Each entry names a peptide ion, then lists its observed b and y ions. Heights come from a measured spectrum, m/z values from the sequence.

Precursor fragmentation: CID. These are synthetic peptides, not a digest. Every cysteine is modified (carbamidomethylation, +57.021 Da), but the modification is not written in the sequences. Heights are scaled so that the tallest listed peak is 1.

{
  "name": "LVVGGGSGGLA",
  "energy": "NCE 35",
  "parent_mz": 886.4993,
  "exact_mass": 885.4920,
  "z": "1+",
  "mzs": [260.160, 312.228, 317.182, 369.250, 404.214, 426.271, 461.235, 483.293, 518.257, 570.325, 575.278, 627.346, 674.347, 684.367, 773.415, 797.452],
  "intensities": [0.01, 0.01, 0.01, 0.01, 0.01, 0.01, 0.03, 0.03, 0.06, 0.07, 0.32, 0.05, 0.43, 0.18, 0.01, 1.00],
  "ion": ["y3", "b3", "y4", "b4", "y5", "b5", "y6", "b6", "y7", "b7", "y8", "b8", "y9", "b9", "y10", "b10"]
}

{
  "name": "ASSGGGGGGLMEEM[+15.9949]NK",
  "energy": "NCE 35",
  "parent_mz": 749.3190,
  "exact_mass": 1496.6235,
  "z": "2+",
  "mzs": [246.108, 261.156, 303.130, 360.151, 408.191, 417.173, 474.194, 484.215, 512.726, 531.216, 537.234, 541.236, 569.747, 588.237, 598.258, 626.768, 666.276, 670.284, 701.321, 713.800, 797.317, 832.362, 910.401, 961.404, 967.422, 1024.444, 1081.465, 1090.447, 1138.487, 1195.508, 1237.482, 1252.530, 1339.562, 1351.525, 1426.594],
  "intensities": [0.02, 0.05, 0.02, 0.02, 0.19, 0.05, 0.04, 0.01, 0.03, 0.07, 0.42, 0.02, 0.20, 0.03, 0.15, 0.44, 0.76, 1.00, 0.20, 0.40, 0.86, 0.16, 0.20, 0.22, 0.34, 0.33, 0.37, 0.13, 0.35, 0.20, 0.07, 0.09, 0.03, 0.10, 0.01],
  "ion": ["b3", "y2", "b4", "b5", "y3", "b6", "b7", "y8++", "y9++", "b8", "y4", "y10++", "y11++", "b9", "y12++", "y13++", "y5", "y14++", "b10", "y15++", "y6", "b11", "y7", "b12", "y8", "y9", "y10", "b13", "y11", "y12", "b14", "y13", "y14", "b15", "y15"]
}

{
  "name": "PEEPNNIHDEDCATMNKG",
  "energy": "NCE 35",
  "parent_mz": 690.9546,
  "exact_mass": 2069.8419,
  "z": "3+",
  "mzs": [204.134, 225.112, 227.103, 311.155, 318.177, 356.145, 391.170, 449.218, 453.198, 466.217, 513.205, 523.731, 550.265, 567.241, 588.252, 621.302, 639.248, 645.765, 681.284, 725.781, 752.811, 761.299, 781.333, 794.368, 809.833, 811.823, 858.359, 877.343, 896.360, 922.881, 931.427, 934.365, 987.402, 998.412, 1025.403, 1046.454, 1140.430, 1175.496, 1277.489, 1290.523, 1450.554, 1504.615, 1521.591],
  "intensities": [0.01, 0.01, 0.12, 0.01, 0.04, 0.20, 0.03, 0.08, 0.05, 0.07, 0.03, 0.10, 0.09, 0.05, 0.11, 0.09, 0.22, 0.13, 0.24, 0.04, 0.07, 0.10, 0.14, 0.20, 0.03, 0.08, 1.00, 0.06, 0.08, 0.47, 0.02, 0.12, 0.20, 0.01, 0.09, 0.03, 0.11, 0.01, 0.09, 0.01, 0.01, 0.01, 0.01],
  "ion": ["y2", "y4++", "b2", "y6++", "y3", "b3", "y7++", "y4", "b4", "b8++", "y9++", "b9++", "y5", "b5", "b10++", "y6", "y11++", "b11++", "b6", "b12++", "y13++", "b13++", "y7", "b7", "y14++", "b14++", "y15++", "b15++", "y8", "y16++", "b8", "b16++", "y17++", "b17++", "y9", "b9", "y10", "b10", "y11", "b11", "b12", "y13", "b13"]
}

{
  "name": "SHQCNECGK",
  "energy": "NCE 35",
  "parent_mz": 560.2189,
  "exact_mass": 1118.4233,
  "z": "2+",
  "mzs": [204.134, 225.098, 257.097, 353.157, 364.165, 493.208, 513.187, 516.703, 607.250, 627.230, 756.273, 767.281, 895.340, 916.304],
  "intensities": [0.03, 0.45, 0.01, 0.18, 0.16, 0.03, 0.06, 0.46, 0.07, 0.02, 0.28, 0.28, 1.00, 0.04],
  "ion": ["y2", "b2", "b4++", "b3", "y3", "y4", "b4", "y8++", "y5", "b5", "b6", "y6", "y7", "b7"]
}

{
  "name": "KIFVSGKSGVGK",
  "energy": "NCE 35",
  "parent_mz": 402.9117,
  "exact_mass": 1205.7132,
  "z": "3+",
  "mzs": [147.113, 152.105, 180.616, 195.131, 204.134, 224.132, 242.186, 288.179, 288.181, 303.203, 316.690, 316.692, 360.206, 360.224, 389.255, 409.740, 424.255, 447.256, 483.274, 488.323, 502.300, 530.811, 539.816, 575.351, 575.355, 632.373, 632.377, 719.405, 760.472, 818.473, 904.525, 965.541],
  "intensities": [0.03, 0.01, 0.01, 0.01, 0.02, 0.02, 0.02, 0.01, 0.01, 0.01, 0.03, 0.03, 0.12, 0.12, 0.01, 0.07, 0.01, 0.14, 0.55, 0.04, 0.01, 0.04, 1.00, 0.02, 0.02, 0.05, 0.05, 0.09, 0.01, 0.04, 0.01, 0.01],
  "ion": ["y1", "y3++", "y4++", "b3++", "y2", "y5++", "b2", "y6++", "b5++", "y3", "y7++", "b6++", "y8++", "y4", "b3", "y9++", "b8++", "y5", "y10++", "b4", "b10++", "b11++", "y11++", "y6", "b5", "y7", "b6", "y8", "b7", "y9", "b9", "y10"]
}

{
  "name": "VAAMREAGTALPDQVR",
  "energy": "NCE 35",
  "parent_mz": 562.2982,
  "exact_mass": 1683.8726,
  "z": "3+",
  "mzs": [171.113, 175.119, 242.150, 259.140, 274.187, 307.666, 364.208, 365.189, 373.190, 393.700, 399.727, 402.246, 444.224, 450.251, 478.762, 479.742, 514.280, 517.273, 529.292, 536.284, 578.801, 584.811, 614.326, 642.324, 658.334, 706.354, 722.372, 727.410, 729.371, 755.888, 757.891, 786.393, 793.409, 798.447, 887.440, 899.495, 956.516, 958.477, 1027.553, 1071.562],
  "intensities": [0.01, 0.01, 0.01, 0.01, 0.01, 0.31, 0.06, 0.01, 0.01, 0.01, 0.01, 0.02, 0.03, 0.01, 0.01, 0.29, 0.01, 0.04, 0.01, 0.65, 0.01, 0.01, 1.00, 0.01, 0.01, 0.01, 0.01, 0.09, 0.01, 0.02, 0.10, 0.01, 0.02, 0.02, 0.01, 0.01, 0.01, 0.11, 0.01, 0.08],
  "ion": ["b2", "y1", "b3", "y4++", "y2", "y5++", "y6++", "b7++", "b4", "b8++", "y7++", "y3", "b9++", "y8++", "y9++", "b10++", "y10++", "y4", "b5", "b11++", "y11++", "b12++", "y5", "b13++", "b6", "b14++", "y13++", "y6", "b7", "b15++", "y14++", "b8", "y15++", "y7", "b9", "y8", "y9", "b10", "y10", "b11"]
}

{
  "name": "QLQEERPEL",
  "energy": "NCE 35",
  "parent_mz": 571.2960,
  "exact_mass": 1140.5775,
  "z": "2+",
  "mzs": [242.150, 261.145, 358.197, 370.208, 392.701, 450.725, 499.251, 505.749, 507.267, 514.298, 628.294, 643.341, 772.384, 784.395, 881.448, 900.442, 1010.490, 1013.526],
  "intensities": [0.15, 0.01, 0.56, 0.12, 0.01, 0.20, 0.05, 0.37, 0.05, 1.00, 0.04, 0.47, 0.63, 0.13, 0.01, 0.38, 0.01, 0.01],
  "ion": ["b2", "y2", "y3", "b3", "b6++", "y7++", "b4", "b8++", "y8++", "y4", "b5", "y5", "y6", "b6", "b7", "y7", "b8", "y8"]
}

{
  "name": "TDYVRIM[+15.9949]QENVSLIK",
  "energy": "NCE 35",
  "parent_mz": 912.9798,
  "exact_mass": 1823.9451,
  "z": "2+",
  "mzs": [260.197, 373.281, 380.145, 448.221, 460.313, 479.214, 512.250, 539.284, 559.381, 633.793, 635.315, 673.424, 683.327, 723.411, 726.843, 748.399, 783.385, 802.467, 804.943, 839.927, 895.434, 930.525, 1023.493, 1077.561, 1152.535, 1190.645, 1266.578, 1346.746, 1365.647, 1445.814, 1452.679, 1565.763, 1608.878, 1678.847],
  "intensities": [0.02, 0.05, 0.01, 0.01, 0.09, 0.02, 0.01, 0.04, 0.03, 0.11, 0.06, 0.07, 0.16, 0.03, 0.08, 0.07, 0.11, 0.04, 1.00, 0.07, 0.42, 0.03, 0.06, 0.05, 0.10, 0.04, 0.05, 0.01, 0.13, 0.01, 0.05, 0.16, 0.01, 0.10],
  "ion": ["y2", "y3", "b3", "b7++", "y4", "b4", "b8++", "y9++", "y5", "b10++", "b5", "y6", "b11++", "y12++", "b12++", "b6", "b13++", "y7", "y13++", "b14++", "b7", "y8", "b8", "y9", "b9", "y10", "b10", "y11", "b11", "y12", "b12", "b13", "y13", "b14"]
}

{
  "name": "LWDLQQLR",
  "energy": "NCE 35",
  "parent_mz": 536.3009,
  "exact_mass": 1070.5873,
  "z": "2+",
  "mzs": [175.119, 288.203, 300.171, 329.206, 386.719, 415.198, 416.262, 479.759, 528.282, 544.320, 656.340, 657.404, 772.431, 784.399, 897.483, 958.510],
  "intensities": [0.04, 0.05, 0.31, 0.01, 0.01, 0.18, 0.16, 0.12, 0.07, 0.18, 0.05, 0.17, 1.00, 0.03, 0.06, 0.03],
  "ion": ["y1", "y2", "b2", "y5++", "y6++", "b3", "y3", "y7++", "b4", "y4", "b5", "y5", "y6", "b6", "b7", "y7"]
}

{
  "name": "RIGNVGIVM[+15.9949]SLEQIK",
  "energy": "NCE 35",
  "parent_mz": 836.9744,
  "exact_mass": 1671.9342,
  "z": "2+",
  "mzs": [260.197, 270.192, 327.214, 355.719, 388.255, 405.253, 441.257, 482.263, 517.298, 522.287, 540.325, 567.315, 578.829, 597.347, 616.850, 630.382, 643.350, 702.382, 707.380, 710.431, 717.414, 763.922, 809.499, 864.450, 956.535, 963.518, 1043.567, 1076.602, 1133.623, 1156.651, 1232.692, 1285.693, 1346.735, 1403.756, 1413.752, 1516.840, 1526.836],
  "intensities": [0.21, 0.08, 0.06, 0.05, 0.19, 0.01, 0.12, 0.11, 0.21, 0.10, 0.22, 0.02, 0.12, 0.16, 0.13, 0.10, 0.24, 0.07, 0.38, 0.59, 0.37, 0.37, 1.00, 0.23, 0.28, 0.13, 0.28, 0.04, 0.09, 0.29, 0.05, 0.47, 0.03, 0.09, 0.40, 0.02, 0.30],
  "ion": ["y2", "b2", "b3", "b7++", "y3", "b8++", "b4", "y8++", "y4", "b10++", "b5", "y10++", "b11++", "b6", "y11++", "y5", "b12++", "y13++", "b13++", "b7", "y6", "b14++", "b8", "y7", "b9", "y8", "b10", "y9", "y10", "b11", "y11", "b12", "y12", "y13", "b13", "y14", "b14"]
}

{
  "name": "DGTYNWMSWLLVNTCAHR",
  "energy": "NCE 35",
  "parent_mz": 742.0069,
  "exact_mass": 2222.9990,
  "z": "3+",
  "mzs": [272.126, 274.103, 312.178, 379.672, 383.215, 429.206, 437.167, 485.748, 542.290, 543.246, 551.210, 635.330, 644.293, 678.846, 737.289, 744.366, 758.336, 837.406, 857.405, 868.329, 894.427, 955.361, 970.489, 975.959, 1025.451, 1026.483, 1054.993, 1083.573, 1141.441, 1254.525, 1269.652, 1356.684, 1367.609, 1466.677, 1487.725],
  "intensities": [0.01, 0.04, 0.02, 0.01, 0.01, 0.03, 0.03, 0.02, 0.03, 0.04, 0.01, 0.08, 0.04, 0.13, 0.01, 0.02, 0.11, 0.68, 0.10, 0.02, 1.00, 0.01, 0.07, 0.49, 0.01, 0.09, 0.02, 0.01, 0.01, 0.01, 0.01, 0.01, 0.01, 0.01, 0.01],
  "ion": ["y4++", "b3", "y2", "y6++", "y3", "y7++", "b4", "y8++", "y9++", "y4", "b5", "y10++", "y5", "y11++", "b6", "y12++", "y6", "y13++", "y7", "b7", "y14++", "b8", "y8", "y15++", "b17++", "y16++", "y17++", "y9", "b9", "b10", "y10", "y11", "b11", "b12", "y12"]
}

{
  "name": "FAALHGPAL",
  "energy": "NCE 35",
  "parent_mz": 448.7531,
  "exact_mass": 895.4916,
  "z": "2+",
  "mzs": [132.102, 203.139, 219.113, 290.150, 299.161, 300.192, 304.182, 339.700, 347.687, 357.213, 375.219, 383.206, 403.234, 494.272, 540.293, 597.314, 607.356, 678.393, 694.367, 749.430, 765.404],
  "intensities": [0.05, 0.03, 0.39, 0.11, 0.01, 0.03, 0.01, 0.10, 0.06, 0.11, 0.05, 0.38, 0.03, 0.12, 0.11, 0.04, 0.20, 1.00, 0.06, 0.13, 0.32],
  "ion": ["y1", "y2", "b2", "b3", "b6++", "y3", "y6++", "y7++", "b7++", "y4", "y8++", "b8++", "b4", "y5", "b5", "b6", "y6", "y7", "b7", "y8", "b8"]
}

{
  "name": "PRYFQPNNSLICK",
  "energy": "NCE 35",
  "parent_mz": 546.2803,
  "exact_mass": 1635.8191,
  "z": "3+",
  "mzs": [209.116, 210.617, 254.161, 267.159, 307.143, 346.679, 367.697, 395.206, 417.224, 420.228, 452.227, 473.245, 509.249, 533.312, 537.274, 564.293, 609.307, 620.344, 665.849, 692.340, 692.352, 734.387, 745.864, 770.390, 789.404, 848.429, 903.447, 945.482, 1017.490, 1073.541, 1104.522, 1217.606, 1220.609],
  "intensities": [0.01, 0.01, 0.03, 0.01, 0.09, 0.55, 0.02, 0.07, 0.04, 0.15, 0.24, 1.00, 0.25, 0.23, 0.53, 0.12, 0.10, 0.20, 0.05, 0.78, 0.78, 0.26, 0.08, 0.02, 0.01, 0.09, 0.03, 0.35, 0.01, 0.01, 0.01, 0.01, 0.01],
  "ion": ["b3++", "y3++", "b2", "y4++", "y2", "b5++", "y6++", "b6++", "b3", "y3", "b7++", "y8++", "b8++", "y4", "y9++", "b4", "b10++", "y5", "b11++", "y11++", "b5", "y6", "b12++", "y12++", "b6", "y7", "b7", "y8", "b8", "y9", "b9", "b10", "y10"]
}

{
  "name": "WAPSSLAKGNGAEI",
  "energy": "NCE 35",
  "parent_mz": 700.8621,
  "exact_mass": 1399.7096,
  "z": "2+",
  "mzs": [258.124, 261.145, 332.182, 355.176, 380.203, 389.203, 421.232, 442.208, 480.261, 503.246, 506.764, 529.241, 535.275, 560.267, 572.304, 607.822, 635.315, 642.325, 688.362, 713.362, 759.400, 841.457, 872.484, 898.478, 959.516, 1012.521, 1046.548, 1069.542, 1140.580, 1143.600, 1214.638, 1269.622],
  "intensities": [0.04, 0.01, 0.01, 0.01, 0.01, 0.02, 0.01, 0.01, 0.01, 0.02, 0.05, 0.02, 0.03, 0.02, 1.00, 0.05, 0.16, 0.07, 0.04, 0.02, 0.06, 0.03, 0.03, 0.01, 0.03, 0.04, 0.02, 0.01, 0.03, 0.12, 0.01, 0.01],
  "ion": ["b2", "y2", "y3", "b3", "y8++", "y4", "b8++", "b4", "y10++", "y5", "b10++", "b5", "b11++", "y6", "y12++", "y13++", "b13++", "b6", "y7", "b7", "y8", "b8", "y9", "b9", "y10", "b10", "y11", "b11", "b12", "y12", "y13", "b13"]
}